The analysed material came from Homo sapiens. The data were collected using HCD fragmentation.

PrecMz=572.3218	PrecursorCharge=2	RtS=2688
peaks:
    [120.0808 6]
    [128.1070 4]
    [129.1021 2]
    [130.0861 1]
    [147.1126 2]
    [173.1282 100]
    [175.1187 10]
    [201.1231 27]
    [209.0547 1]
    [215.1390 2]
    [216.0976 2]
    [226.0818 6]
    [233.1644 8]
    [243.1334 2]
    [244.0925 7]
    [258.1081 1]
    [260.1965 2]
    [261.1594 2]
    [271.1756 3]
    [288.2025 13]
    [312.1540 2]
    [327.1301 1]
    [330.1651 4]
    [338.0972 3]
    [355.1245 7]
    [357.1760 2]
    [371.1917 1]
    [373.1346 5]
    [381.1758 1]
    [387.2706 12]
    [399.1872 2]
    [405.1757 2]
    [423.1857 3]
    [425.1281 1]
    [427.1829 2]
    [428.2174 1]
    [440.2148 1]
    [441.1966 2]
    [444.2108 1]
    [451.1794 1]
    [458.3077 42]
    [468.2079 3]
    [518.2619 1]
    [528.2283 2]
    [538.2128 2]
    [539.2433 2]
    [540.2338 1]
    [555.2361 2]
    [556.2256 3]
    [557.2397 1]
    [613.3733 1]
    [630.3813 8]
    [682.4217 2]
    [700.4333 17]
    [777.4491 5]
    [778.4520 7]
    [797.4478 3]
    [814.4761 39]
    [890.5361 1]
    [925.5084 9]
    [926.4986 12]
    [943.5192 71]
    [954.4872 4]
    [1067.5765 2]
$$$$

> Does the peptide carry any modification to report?
No, there is none to report.

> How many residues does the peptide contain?
Residues: 10.

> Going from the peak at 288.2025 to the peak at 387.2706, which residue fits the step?
Subtraction gives 99.0681, which matches the residue mass of valine (V) (99.0684).

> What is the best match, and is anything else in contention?
SIENEIAVLR
Estimated confidence: 0.99

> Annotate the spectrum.
a2 = 173.13 | y8 = 943.52 | y4 = 458.31 | y7 = 814.48 | b2 = 201.12 | y6 = 700.43 | y2 = 288.20 | y8-NH3 = 926.50 | y3 = 387.27 | y1 = 175.12 | y8-H2O = 925.51 | int(EN) = 244.09 | int(ENE-H2O) = 355.12 | int(EN-H2O) = 226.08 | int(ENE) = 373.13 | b3 = 330.17 | b5-NH3 = 556.23 | y2-NH3 = 271.18 | y7-NH3 = 797.45 | y6-H2O = 682.42 | int(IEN) = 357.18 | int(IE) = 243.13 | b3-H2O = 312.15 | b4-NH3 = 427.18 | b5-H2O = 555.24 | int(EN-CO) = 216.10 | int(IE-CO) = 215.14 | b4 = 444.21

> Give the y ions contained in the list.
y1, y2, y3, y4, y6, y7 and y8.

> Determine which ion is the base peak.
The ion at m/z 173.1282 is a2, corresponding to the first 2 residues (SI), charge 1+, minus CO.

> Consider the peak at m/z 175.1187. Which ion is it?
m/z 175.1187, ion y1, the last residue (R), charge 1+.

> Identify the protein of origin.
Calcium/calmodulin-dependent protein kinase type 1D (CAMK1D, Q8IU85), residues 65 to 74.